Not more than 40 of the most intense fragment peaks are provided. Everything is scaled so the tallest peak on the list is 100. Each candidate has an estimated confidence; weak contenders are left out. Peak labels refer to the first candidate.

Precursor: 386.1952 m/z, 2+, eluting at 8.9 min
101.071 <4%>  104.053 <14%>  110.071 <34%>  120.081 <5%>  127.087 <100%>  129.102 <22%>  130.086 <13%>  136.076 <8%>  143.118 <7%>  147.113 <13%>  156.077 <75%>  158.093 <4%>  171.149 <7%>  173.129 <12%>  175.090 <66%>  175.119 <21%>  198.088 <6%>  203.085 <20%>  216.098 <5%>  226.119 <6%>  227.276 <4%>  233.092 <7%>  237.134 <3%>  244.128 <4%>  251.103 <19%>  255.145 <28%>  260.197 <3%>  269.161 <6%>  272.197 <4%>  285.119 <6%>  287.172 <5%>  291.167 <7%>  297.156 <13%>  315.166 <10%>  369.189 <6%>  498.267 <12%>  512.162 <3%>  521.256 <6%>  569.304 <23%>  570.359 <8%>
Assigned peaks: 156.077 -> y1 +H; 255.145 -> y2 +V; 498.267 -> y5 +GSV; 569.304 -> y6 +A; 203.085 -> b2 +AM; 237.134 -> y2-18; 175.090 -> a2; 198.088 -> int. AGS-18; 216.098 -> int. AGS; 226.119 -> int. GSV-18; 244.128 -> int. GSV; 315.166 -> int. AGSV; 104.053 -> imm(M); 110.071 -> imm(H)
Candidate: AMAGSVVH [0.95]
PTMs: none | Formula: C32H54N10O10S | Calculated monoisotopic mass: 770.3745 Da | Explained intensity: 49% | Measured neutral mass: 770.376 Da | Cleavage: one end was not made by the enzyme | Order not fixed by the main ion series: A1-M2, G4-V6

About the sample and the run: Protease: trypsin. For these spectra the fragmentation method was HCD.